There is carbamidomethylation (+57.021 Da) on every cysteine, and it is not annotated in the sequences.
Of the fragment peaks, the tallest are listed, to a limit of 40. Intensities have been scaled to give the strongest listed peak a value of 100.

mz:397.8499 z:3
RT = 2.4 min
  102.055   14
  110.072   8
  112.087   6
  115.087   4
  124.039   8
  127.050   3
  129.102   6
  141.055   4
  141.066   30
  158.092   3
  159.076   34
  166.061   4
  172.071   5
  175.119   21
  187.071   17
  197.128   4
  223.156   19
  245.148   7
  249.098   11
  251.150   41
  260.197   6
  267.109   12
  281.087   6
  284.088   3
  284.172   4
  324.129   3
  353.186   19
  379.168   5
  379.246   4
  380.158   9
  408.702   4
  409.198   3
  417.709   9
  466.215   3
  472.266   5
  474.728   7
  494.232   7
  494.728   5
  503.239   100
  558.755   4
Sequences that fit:
#1 GEGNESEASRR | 0.99
Calculated mass: 1190.5276 Da
Cleavages seen: 6 of 10
Protein's organism: Marchantia polymorpha
Residues the ladder does not order: G1-E2, S6-E7, A8-R10
Explained peaks: y_9^2 = 503.239, a_2 = 159.076, y_1 = 175.119, y_6^2 = 353.186, b_2 = 187.071, imm. E = 102.055, y_7^2 = 417.709, y_9-H2O^2 = 494.232, y_4^2 = 245.148, y_8^2 = 474.728, imm. R-NH3 = 112.087, GN internal = 172.071, y_9-NH3^2 = 494.728, y_4-NH3 = 472.266, y_10-H2O^2 = 558.755, y_7-H2O^2 = 408.702, y_8-NH3^2 = 466.215, y_1-NH3 = 158.092

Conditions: Species: Marchantia polymorpha. Conditions of this sample: run type: fraction series; material: thallus with rhizoids; pooled conditions: Tak-1, Tak-2, Mpfer-1, Mpmri-1; extract: strong cation exchange fractionation; fraction: SCX fraction 7. Protein cleavage by trypsin. These are HCD spectra acquired on Q Exactive Plus.